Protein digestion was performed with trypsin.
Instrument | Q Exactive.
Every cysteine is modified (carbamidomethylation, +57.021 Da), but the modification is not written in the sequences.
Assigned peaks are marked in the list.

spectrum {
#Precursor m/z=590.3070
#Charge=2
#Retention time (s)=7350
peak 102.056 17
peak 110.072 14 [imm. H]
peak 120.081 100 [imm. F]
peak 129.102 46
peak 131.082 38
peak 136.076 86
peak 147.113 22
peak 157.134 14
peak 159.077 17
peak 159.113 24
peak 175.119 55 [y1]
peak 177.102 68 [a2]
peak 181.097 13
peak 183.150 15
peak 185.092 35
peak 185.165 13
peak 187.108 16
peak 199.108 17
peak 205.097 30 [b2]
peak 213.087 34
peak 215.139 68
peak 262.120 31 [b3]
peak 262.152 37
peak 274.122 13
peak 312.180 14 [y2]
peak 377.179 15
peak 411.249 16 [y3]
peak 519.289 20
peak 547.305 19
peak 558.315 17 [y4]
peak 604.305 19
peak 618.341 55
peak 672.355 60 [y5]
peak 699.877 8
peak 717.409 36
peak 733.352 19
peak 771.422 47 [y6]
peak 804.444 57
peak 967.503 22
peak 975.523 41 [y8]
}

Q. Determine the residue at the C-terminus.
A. Arginine, i.e. R.

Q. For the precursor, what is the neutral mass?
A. Multiplying (m/z − 1.00728) by 2 gives a neutral mass of 1178.599 Da.

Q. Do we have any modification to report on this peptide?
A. No, there is none to report.

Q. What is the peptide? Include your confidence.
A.
1. GFGFVNFVHR, probability 0.99

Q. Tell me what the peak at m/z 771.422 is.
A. The peak at m/z 771.422 belongs to y6, i.e. the last 6 residues (VNFVHR), charge 1+.

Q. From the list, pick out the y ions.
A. y1, y2, y3, y4, y5, y6 and y8.